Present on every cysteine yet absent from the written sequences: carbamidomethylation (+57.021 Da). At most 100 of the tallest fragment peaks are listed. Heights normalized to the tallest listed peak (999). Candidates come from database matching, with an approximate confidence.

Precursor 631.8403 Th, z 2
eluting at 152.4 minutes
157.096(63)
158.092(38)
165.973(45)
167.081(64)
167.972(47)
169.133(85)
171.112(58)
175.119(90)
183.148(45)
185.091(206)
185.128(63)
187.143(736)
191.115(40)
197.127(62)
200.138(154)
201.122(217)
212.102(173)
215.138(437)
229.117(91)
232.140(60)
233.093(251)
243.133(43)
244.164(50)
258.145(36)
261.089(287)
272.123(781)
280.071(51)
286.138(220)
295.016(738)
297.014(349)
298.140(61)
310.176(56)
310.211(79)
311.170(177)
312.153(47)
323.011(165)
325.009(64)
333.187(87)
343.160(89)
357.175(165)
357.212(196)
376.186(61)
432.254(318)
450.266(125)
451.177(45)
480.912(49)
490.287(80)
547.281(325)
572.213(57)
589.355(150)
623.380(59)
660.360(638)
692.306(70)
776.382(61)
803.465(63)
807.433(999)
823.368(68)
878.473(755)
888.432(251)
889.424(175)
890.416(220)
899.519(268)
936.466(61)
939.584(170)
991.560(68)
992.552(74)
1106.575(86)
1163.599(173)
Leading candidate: VGDLAFLDVTGR
Probability correct: 99%
Lower-ranked matches: none close
Theoretical neutral mass: 1261.6667 Da; Share of listed intensity explained: 41%; Bond coverage: 11 of 11; Organism: Pseudomonas aeruginosa; Measured neutral mass: 1261.666 Da; Residues whose order the peaks leave open: none
Ions assigned:
175.119,y(1)
232.140,y(2)
333.187,y(3)
432.254,y(4)
547.281,y(5)
660.360,y(6)
807.433,y(7)
878.473,y(8)
991.560,y(9)
1106.575,y(10)
1163.599,y(11)
157.096,b(2)
272.123,b(3)
158.092,y(1)-NH3
258.145,int VTG
286.138,int GDL
357.175,int GDLA
376.186,int FLD

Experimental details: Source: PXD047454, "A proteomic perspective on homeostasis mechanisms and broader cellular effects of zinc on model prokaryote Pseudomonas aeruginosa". The biological material was derived from Pseudomonas aeruginosa PAO1. Experimental condition: material: cells; medium: M9 minimal medium; time: 16 h (mid-log phase). The enzyme used for digestion was trypsin. These spectra were measured on Q Exactive.